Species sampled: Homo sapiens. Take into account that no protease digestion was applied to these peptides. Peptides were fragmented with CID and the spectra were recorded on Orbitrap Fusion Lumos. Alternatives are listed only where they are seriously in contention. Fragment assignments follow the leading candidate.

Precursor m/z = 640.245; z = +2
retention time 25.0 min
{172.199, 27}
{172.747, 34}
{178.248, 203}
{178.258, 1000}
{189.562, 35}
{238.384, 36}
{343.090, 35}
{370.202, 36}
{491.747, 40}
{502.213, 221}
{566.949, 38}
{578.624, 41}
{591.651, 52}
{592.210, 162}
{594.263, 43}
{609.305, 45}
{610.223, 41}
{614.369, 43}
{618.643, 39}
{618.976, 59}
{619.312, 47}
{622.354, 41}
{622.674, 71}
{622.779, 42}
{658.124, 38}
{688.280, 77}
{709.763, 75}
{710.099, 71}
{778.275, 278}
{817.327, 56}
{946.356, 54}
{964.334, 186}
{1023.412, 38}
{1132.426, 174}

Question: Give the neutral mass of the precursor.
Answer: Neutral mass: 1278.475 Da; formula: (m/z − 1.00728) × 2.

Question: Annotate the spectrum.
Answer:
* 592.210 = y5
* 778.275 = y7 +GE
* 964.334 = y9 +GE
* 502.213 = b5
* 688.280 = b7 +GE
* 817.327 = b8 +E
* 946.356 = b9 +E
* 1132.426 = b11 +GE

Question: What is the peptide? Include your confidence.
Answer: SVEGEGEEEGEE [99%]

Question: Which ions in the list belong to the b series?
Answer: b5, b7, b8, b9 and b11.

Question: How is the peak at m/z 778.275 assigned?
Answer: The peak at m/z 778.275 belongs to y7, i.e. the last 7 residues (GEEEGEE), charge 1+.